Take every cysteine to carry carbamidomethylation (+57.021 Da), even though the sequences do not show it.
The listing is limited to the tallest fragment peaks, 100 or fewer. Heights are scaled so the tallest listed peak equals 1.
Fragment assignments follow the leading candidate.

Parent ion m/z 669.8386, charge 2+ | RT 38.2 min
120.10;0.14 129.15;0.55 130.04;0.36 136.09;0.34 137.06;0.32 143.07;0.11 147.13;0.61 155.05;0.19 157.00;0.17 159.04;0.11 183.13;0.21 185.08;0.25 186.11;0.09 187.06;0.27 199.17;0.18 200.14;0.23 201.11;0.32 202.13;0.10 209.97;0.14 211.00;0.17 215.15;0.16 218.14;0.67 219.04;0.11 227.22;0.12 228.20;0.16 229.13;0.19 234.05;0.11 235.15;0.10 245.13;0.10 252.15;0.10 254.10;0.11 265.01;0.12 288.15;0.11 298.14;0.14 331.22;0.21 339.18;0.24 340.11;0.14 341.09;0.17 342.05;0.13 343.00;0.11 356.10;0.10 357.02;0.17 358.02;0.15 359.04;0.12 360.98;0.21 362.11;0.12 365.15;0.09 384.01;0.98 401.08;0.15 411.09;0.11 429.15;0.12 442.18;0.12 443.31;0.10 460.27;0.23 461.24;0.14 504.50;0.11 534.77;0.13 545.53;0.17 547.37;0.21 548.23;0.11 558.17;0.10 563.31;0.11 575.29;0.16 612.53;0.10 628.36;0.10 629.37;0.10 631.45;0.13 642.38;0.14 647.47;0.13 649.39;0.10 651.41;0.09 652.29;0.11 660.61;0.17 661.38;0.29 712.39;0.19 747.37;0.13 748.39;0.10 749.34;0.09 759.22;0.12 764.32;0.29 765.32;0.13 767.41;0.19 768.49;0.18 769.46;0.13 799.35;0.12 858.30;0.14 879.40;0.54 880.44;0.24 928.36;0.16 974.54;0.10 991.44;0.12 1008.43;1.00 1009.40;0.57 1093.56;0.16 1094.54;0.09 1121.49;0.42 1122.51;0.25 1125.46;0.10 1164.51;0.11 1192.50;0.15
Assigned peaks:
147.13 → y1
218.14 → y2
331.22 → y3
460.27 → y4
575.29 → y5
288.15 → b2
401.08 → b3
649.39 → b5
764.32 → b6
879.40 → b7
1008.43 → b8
1121.49 → b9
1192.50 → b10
200.14 → y2-18
201.11 → y2-17
747.37 → b6-17
991.44 → b8-17
129.15 → a1
120.10 → imm. F
765.32 → b6+i
880.44 → b7+i
1009.40 → b8+i
1122.51 → b9+i
Best hit: RMIFTDDELAK
Confidence: very high, 99%
PTMs: none; Error: -1.7 ppm; Share of listed intensity explained: 38%; Source protein: 27S pre-rRNA (guanosine(2922)-2'-O)-methyltransferase (SPB1, P25582); Residues: 428-438; Protein's organism: Saccharomyces cerevisiae; Residues the ladder does not order: R1-M2, F4-T5

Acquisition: The analysed material came from Saccharomyces cerevisiae. Experimental condition: material: chromatin fraction. For digestion, trypsin was used. For these measurements the instrument was Orbitrap Fusion and fragmentation was done by HCD. The fragment scans are low resolution (about ±0.5 m/z).